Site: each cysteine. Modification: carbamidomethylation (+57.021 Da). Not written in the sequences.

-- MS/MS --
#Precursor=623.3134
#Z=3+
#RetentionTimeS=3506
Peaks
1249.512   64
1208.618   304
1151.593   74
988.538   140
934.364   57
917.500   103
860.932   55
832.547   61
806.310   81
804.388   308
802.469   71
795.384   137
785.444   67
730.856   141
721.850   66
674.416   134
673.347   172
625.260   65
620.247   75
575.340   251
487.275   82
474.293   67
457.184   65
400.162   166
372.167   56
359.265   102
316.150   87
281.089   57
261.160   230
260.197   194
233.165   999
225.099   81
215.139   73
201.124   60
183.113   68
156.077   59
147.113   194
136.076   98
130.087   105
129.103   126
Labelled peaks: y1 (147.113), y2 (260.197), y3 (359.265), y4 (474.293), y5 (575.340), y6 (674.416), y7 (802.469), y8 (917.500), y9 (988.538), y10 (1151.593), y11 (1208.618), y12++ (673.347), y13++ (730.856), y14++ (804.388), y15++ (860.932), b2 (261.160), y1-H2O (129.103), y1-NH3 (130.087), y7-NH3 (785.444), y13-H2O++ (721.850), y14-H2O++ (795.384), a2 (233.165), internal VT-H2O (183.113), internal VT (201.124), internal VTD (316.150), internal FN[Deamidated]H (400.162), internal FN[Deamidated]HG (457.184), Y immonium (136.076)
Putative peptide: FLFN[Deamidated]HGYADQVTDVLK (near certain)
Molecular formula: C87H126N20O26
Precursor mass error: +1.7 ppm
Intensity explained: 85%
Cleavages seen: 15 of 15
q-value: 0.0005
Protein match: Aldehyde-alcohol dehydrogenase (adhE, A0A6L9JRQ6)
Species: Photorhabdus laumondii

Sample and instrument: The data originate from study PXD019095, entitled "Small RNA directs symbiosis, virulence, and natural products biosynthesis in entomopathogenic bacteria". The biological source of the sample is Photorhabdus laumondii. Digestion: trypsin. Source instrument: Q Exactive.